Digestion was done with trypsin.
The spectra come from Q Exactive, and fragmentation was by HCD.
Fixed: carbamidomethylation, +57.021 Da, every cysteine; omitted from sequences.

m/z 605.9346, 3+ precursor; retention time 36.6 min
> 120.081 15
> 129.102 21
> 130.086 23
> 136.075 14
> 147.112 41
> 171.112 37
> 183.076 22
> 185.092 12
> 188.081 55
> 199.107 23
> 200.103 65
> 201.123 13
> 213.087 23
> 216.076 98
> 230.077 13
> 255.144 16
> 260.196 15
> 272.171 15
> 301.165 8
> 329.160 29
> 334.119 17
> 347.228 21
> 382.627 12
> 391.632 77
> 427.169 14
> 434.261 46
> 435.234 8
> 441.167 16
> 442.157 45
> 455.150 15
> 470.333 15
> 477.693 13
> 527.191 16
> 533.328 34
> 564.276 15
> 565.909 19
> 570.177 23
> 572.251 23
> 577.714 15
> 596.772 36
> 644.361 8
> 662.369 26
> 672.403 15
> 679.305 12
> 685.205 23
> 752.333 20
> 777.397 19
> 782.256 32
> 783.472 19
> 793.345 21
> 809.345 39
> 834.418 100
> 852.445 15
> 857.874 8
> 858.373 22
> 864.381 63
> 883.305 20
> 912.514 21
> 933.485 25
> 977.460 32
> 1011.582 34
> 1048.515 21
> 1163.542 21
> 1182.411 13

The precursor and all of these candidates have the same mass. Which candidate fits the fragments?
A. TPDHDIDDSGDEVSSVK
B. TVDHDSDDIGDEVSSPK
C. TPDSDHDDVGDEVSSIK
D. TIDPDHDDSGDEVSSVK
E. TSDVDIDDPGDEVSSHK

The answer is C.

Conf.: high
Marked peaks: 129.102 y1-H2O+, 130.086 y1-NH3+, 147.112 y1+, 171.112 a2+, 199.107 b2+, 260.196 y2+, 347.228 y3+, 434.261 y4+, 442.157 b8++, 455.150 internal DSDH, 533.328 y5+, 572.251 y16+++, 577.714 b11++, 644.361 y6-H2O+, 662.369 y6+, 777.397 y7+, 809.345 y15++, 834.418 y8+, 857.874 y16++, 883.305 b8+, 933.485 y9+, 1048.515 y10+, 1163.542 y11+